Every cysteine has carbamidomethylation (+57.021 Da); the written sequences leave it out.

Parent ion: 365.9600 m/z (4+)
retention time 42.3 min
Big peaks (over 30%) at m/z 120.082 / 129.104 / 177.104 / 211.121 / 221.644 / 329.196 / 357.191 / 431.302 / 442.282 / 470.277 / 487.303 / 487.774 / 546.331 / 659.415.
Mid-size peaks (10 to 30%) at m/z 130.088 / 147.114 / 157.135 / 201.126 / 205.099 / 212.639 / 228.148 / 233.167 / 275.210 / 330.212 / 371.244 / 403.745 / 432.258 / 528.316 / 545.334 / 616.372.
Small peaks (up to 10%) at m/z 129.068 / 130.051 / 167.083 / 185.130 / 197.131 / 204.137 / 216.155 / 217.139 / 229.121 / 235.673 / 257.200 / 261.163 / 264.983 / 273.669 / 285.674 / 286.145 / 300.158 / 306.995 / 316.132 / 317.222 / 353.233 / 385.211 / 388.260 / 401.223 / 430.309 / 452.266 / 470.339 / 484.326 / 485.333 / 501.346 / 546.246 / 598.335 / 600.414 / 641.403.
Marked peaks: 357.191 b3; 546.331 y5; 120.082 immonium F; 659.415 y6; 177.104 internal GF-28; 470.277 b4; 129.104 y1-18; 431.302 y4; 329.196 a3; 487.774 y9-17^2+; 442.282 a4; 211.121 b2-17; 432.258 y8^2+; 228.148 b2; 275.210 y2; 205.099 internal GF; 147.114 y1; 330.212 y6^2+; 130.088 y1-17; 233.167 internal FL-28; 403.745 y7^2+; 201.126 internal LD-28; 528.316 y5-18; 216.155 y4^2+; 229.121 internal LD; 286.145 internal LDG; 641.403 y6-18; 257.200 y2-18; 452.266 b4-18; 598.335 b5; 273.669 y5^2+; 261.163 internal FL; 385.211 internal LDGV
Top hit: ARELQGFLDGVKK
ID confidence: 90%
Next best: none
Modified residues: none; Elemental formula: C65H109N19O19; Explained intensity: 73%; Backbone bonds with an ion: 10 of 12; Source protein: Negative elongation factor B (NELFB, Q8WX92); Location: 280-292; Taxon: Homo sapiens; Neutral mass: 1459.811 Da; Order not shown by the fragments: A1-R2, G10-V11

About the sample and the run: Sample from Homo sapiens. Protein cleavage by trypsin. Tandem mass spectra were obtained by HCD.